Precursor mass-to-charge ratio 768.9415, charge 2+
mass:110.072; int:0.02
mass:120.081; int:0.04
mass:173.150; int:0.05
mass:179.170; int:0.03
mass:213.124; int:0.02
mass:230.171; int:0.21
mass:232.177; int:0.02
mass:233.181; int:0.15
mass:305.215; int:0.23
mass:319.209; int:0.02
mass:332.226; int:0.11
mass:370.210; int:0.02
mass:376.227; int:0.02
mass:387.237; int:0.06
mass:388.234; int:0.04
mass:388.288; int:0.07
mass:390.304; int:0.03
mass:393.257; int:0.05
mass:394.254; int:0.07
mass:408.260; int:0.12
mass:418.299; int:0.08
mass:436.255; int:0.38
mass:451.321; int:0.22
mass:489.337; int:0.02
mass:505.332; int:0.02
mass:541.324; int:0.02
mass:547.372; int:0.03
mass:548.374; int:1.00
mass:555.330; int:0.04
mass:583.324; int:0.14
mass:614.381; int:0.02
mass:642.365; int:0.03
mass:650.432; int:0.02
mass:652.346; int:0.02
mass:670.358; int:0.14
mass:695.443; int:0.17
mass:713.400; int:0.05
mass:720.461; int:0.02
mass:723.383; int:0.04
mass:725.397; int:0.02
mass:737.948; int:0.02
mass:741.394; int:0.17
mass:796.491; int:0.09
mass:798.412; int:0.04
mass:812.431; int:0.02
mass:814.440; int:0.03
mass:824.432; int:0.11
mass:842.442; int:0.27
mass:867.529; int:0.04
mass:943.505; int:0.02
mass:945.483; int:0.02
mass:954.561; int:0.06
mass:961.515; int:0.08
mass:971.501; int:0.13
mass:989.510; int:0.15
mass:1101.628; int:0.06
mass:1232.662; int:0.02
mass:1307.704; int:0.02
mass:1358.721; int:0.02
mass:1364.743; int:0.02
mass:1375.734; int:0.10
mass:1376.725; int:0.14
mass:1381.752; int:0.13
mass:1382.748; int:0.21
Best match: (+304.21)-MFSATFPK(+304.21)
Assignment confidence: 99%
Also possible: none close
Mods: a TMTpro tag on the N-terminus and a TMTpro tag on K8
Precursor mass error: +1.1 ppm
Matched intensity: 65%
Bond coverage: 7 of 7
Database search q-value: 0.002
Peptide ends: one end was not made by the enzyme
Annotated peaks: y1+ = 451.32, y2+ = 548.37, y3+ = 695.44, y4+ = 796.49, y5+ = 867.53, y6+ = 954.56, y7+ = 1101.63, b1+ = 436.26, b2+ = 583.32, b3+ = 670.36, b4+ = 741.39, b5+ = 842.44, b6+ = 989.51, b3-H2O+ = 652.35, b4-H2O+ = 723.38, b5-H2O+ = 824.43, b6-H2O+ = 971.50, a1+ = 408.26, a2+ = 555.33, a3+ = 642.37, a4+ = 713.40, a6+ = 961.52, imm. F = 120.08, tag ion = 305.22

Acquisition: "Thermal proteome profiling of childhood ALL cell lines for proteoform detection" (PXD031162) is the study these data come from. The sample is from Homo sapiens. The sample: material: cells; health: childhood B cell precursor acute lymphoblastic leukemia; extract: soluble protein after heat treatment; fraction: 56. The enzyme used for digestion was trypsin. For these measurements the instrument was Q Exactive HF and fragmentation was done by HCD.